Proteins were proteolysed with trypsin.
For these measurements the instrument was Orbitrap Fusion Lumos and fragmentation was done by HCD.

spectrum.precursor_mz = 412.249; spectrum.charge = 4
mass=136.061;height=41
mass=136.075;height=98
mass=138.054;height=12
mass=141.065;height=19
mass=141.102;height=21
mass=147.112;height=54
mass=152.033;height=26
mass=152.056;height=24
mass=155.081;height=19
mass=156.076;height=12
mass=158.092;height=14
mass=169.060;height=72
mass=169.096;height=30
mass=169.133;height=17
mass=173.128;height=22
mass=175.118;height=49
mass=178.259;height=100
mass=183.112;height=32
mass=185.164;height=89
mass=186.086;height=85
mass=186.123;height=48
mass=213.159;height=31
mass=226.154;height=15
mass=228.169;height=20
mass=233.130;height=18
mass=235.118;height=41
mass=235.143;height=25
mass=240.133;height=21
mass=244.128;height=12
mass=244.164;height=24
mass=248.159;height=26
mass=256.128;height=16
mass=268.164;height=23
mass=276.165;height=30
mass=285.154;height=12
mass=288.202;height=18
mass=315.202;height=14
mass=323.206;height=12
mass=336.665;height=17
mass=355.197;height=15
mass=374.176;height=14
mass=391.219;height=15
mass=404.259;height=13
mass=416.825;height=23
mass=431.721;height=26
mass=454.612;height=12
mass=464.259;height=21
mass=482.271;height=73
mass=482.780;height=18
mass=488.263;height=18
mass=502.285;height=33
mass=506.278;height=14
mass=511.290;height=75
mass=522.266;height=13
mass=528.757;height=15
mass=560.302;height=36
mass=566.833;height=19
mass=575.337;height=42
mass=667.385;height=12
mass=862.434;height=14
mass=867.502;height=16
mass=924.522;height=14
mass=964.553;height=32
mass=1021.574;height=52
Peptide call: GQVLVKPGTVK[+57.0215]PHTK
Estimated confidence: fairly confident, 90%
PTMs: carbamidomethylation on K11 | Elemental formula: C74H128N22O20 | Monoisotopic mass: 1644.9675 Da | Intensity explained: 34% | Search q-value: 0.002 | Precursor neutral mass: 1644.967 Da | Order taken from the database: G1-Q2, L4-V5, T9-V10, P12-H13
Annotation: b2 186.086; y9++ 511.290; y4 482.271; b2-NH3 169.060; y1 147.112; y9 1021.574; y10++ 575.337; y9-H2O++ 502.285; y2 248.159; y4-H2O 464.259; int. PGT 256.128; y7 867.502; int. PGTV 355.197; a2 158.092; y8 924.522; y12+++ 454.612; y5 667.385; b3 285.154